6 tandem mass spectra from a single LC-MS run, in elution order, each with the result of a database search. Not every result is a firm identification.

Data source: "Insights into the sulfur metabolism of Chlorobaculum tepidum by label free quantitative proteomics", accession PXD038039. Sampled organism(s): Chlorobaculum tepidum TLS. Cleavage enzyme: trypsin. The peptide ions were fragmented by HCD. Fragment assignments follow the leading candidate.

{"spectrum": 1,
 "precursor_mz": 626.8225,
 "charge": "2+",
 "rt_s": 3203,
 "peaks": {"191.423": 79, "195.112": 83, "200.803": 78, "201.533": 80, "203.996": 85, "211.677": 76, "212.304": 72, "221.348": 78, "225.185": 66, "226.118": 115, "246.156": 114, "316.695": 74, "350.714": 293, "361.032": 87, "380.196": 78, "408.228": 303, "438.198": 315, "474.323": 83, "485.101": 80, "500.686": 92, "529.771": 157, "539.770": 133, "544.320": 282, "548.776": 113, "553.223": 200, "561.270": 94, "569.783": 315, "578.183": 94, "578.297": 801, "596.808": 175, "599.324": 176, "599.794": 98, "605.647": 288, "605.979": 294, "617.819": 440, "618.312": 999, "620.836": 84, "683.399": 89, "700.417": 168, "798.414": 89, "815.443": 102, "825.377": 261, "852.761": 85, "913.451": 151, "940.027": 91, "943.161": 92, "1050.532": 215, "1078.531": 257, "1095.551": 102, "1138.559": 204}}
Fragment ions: [(618.312, "parent-NH3^2"), (578.297, "y10^2"), (617.819, "parent-H2O^2"), (438.198, "b4"), (569.783, "y10-NH3^2"), (408.228, "y7^2"), (350.714, "y6^2"), (544.320, "y5"), (1078.531, "b10"), (1050.532, "a10"), (1138.559, "y10-NH3"), (553.223, "b5"), (700.417, "y6"), (529.771, "y9^2"), (913.451, "y8-NH3"), (539.770, "b10^2"), (226.118, "int(PQ)"), (246.156, "y2"), (815.443, "y7"), (798.414, "y7-NH3"), (683.399, "y6-NH3"), (195.112, "b2")]
Ranking: {"PPQDDRNIAAR": "99%"}
Calculated mass: 1251.6320 Da | Precursor mass error: -1.2 ppm | Source protein: DsrE protein (dsrE, Q8KE37)

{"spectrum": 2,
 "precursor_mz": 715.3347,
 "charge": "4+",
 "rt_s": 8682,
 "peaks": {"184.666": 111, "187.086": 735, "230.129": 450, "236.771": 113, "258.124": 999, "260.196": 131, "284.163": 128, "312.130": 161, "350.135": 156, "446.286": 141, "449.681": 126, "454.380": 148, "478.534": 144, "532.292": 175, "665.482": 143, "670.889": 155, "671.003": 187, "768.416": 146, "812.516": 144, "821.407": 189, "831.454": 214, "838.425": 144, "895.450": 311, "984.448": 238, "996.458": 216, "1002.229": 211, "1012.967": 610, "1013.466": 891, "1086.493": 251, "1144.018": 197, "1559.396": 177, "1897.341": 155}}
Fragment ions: [(258.124, "b2"), (1013.466, "y8-NH3"), (1012.967, "y16^2"), (230.129, "a2"), (1086.493, "y17^2"), (984.448, "y15^2"), (532.292, "y4"), (768.416, "y6")]
Ranking: {"AWVGGTNFGPDDYRYQFDHVWQAK with an M+1 precursor": "90%"}
Calculated mass: 2856.3045 Da | Source protein: Penicillin-binding protein 1 (ponA, Q8KFZ4)

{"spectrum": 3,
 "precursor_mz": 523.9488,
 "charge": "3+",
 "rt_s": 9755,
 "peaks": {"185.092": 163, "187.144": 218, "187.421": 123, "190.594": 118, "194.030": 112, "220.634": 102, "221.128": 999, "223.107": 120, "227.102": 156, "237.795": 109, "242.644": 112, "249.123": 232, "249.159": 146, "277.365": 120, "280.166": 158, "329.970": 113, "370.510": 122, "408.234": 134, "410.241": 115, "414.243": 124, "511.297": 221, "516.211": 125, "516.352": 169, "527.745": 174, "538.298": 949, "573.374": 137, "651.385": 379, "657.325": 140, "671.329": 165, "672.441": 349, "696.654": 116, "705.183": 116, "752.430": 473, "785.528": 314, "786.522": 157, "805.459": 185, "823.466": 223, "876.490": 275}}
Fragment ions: [(221.128, "a2"), (538.298, "y4"), (752.430, "y6"), (651.385, "y5"), (876.490, "y8-H2O"), (249.123, "b2"), (823.466, "y7"), (805.459, "y7-H2O"), (185.092, "int(PS)"), (227.102, "int(EP)"), (657.325, "b6-H2O")]
Ranking: {"TFEPSIAATLSYLR with an M+1 precursor": "90%"}
Calculated mass: 1567.8246 Da | Source protein: Aminoglycoside phosphotransferase domain-containing protein (CT2055, Q8KAU7)

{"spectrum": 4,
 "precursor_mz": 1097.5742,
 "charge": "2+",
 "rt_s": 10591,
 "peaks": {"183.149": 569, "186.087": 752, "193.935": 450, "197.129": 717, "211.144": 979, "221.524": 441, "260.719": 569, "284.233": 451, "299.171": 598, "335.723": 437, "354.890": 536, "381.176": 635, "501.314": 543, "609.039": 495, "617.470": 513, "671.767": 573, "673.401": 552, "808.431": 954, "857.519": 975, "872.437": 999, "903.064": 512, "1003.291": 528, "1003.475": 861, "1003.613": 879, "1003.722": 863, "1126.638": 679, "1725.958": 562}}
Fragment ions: [(857.519, "y9"), (197.129, "b2"), (673.401, "y7"), (501.314, "y5")]
Ranking: {"VPLFGNYNVM[Oxidation]NALAATAAAIR with an M+1 precursor": "20%", "VPLFGNYN[Deamidated]VM[Oxidation]NALAATAAAIR": "20%", "VPLFGN[Deamidated]YNVM[Oxidation]NALAATAAAIR": "10%", "VPLFGNYNVM[Oxidation]N[Deamidated]ALAATAAAIR": "5%", "none of these": "45%"}
Deamidation and a 13C precursor both add about 1 Da.

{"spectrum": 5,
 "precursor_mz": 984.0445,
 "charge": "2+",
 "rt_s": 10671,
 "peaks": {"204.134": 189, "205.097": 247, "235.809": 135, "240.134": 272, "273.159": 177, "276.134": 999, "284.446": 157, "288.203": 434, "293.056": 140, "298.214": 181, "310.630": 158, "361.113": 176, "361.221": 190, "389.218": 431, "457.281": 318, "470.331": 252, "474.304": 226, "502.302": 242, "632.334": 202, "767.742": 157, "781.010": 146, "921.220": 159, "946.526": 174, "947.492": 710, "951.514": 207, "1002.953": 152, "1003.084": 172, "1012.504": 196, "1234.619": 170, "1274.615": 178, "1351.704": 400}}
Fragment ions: [(276.134, "b3"), (947.492, "y10"), (389.218, "b4"), (1351.704, "y13"), (205.097, "b2"), (502.302, "b5"), (474.304, "a5"), (632.334, "y7"), (361.221, "a4"), (204.134, "y2"), (298.214, "int(ALL)"), (946.526, "y18-NH3^2")]
Ranking: {"GFALLLFEKPFAGINGSGK with an M+1 precursor": "90%"}
Calculated mass: 1965.0724 Da | Source protein: Glutamine synthetase (glnA, Q8KCK4)

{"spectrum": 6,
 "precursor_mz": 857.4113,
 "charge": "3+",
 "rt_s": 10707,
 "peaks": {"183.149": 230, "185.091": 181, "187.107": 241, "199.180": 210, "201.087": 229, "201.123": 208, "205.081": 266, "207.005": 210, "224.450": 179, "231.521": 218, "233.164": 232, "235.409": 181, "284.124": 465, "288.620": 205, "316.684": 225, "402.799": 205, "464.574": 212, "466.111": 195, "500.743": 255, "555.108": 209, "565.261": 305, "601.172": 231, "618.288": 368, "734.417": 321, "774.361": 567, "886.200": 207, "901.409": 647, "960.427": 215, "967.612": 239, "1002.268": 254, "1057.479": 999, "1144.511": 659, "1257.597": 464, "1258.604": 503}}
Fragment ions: [(1057.479, "y10"), (1144.511, "y11"), (901.409, "b8"), (774.361, "y7"), (1258.604, "y12 isotope"), (284.124, "int(PAD)"), (1257.597, "y12"), (618.288, "b5"), (565.261, "b10^2"), (500.743, "b9^2"), (201.087, "int(EA)"), (960.427, "y9"), (201.123, "int(LS)"), (185.091, "int(SP)")]
Ranking: {"M[Oxidation]KLDNPADVEALLSPADYSALIGE with a sodium ion in place of a proton (+21.982 Da) (unlocalised)": "40%", "none of these": "60%"}